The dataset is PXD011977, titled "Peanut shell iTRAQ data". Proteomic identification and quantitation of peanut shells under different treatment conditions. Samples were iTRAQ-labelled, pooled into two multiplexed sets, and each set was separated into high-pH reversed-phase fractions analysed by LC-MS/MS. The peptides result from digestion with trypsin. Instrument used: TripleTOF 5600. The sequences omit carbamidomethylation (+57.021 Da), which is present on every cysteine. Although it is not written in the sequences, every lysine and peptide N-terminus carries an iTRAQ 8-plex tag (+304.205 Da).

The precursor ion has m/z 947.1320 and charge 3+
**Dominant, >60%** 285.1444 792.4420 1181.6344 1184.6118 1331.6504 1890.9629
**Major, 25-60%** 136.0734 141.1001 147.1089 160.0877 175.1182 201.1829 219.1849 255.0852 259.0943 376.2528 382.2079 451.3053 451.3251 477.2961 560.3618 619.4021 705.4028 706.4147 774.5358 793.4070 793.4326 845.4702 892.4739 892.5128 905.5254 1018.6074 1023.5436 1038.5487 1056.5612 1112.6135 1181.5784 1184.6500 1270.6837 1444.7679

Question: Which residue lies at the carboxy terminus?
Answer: Arginine, i.e. R.

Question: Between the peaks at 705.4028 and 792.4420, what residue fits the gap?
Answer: Peak-to-peak difference 87.0392; matches serine (S), residue mass 87.0320.

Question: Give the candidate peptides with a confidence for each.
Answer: TAIDSYTQFIDVGTMVSPTVYAR
P(correct): 0.99

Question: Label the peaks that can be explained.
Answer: 175.1182: y1 | 793.4326: y7 | 892.4739: y8 | 1023.5436: y9 | 1181.5784: y11 | 477.2961: b2 | 705.4028: b4 | 792.4420: b5 | 1056.5612: b7 | 1184.6118: b8 | 1444.7679: b10 | 1038.5487: b7-H2O | 136.0734: imm. Y

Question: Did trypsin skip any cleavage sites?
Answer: Zero missed sites.

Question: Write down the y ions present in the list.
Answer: y1, y7, y8, y9 and y11.

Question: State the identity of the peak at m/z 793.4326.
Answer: That peak, m/z 793.4326, is y7: the last 7 residues (SPTVYAR), charge 1+.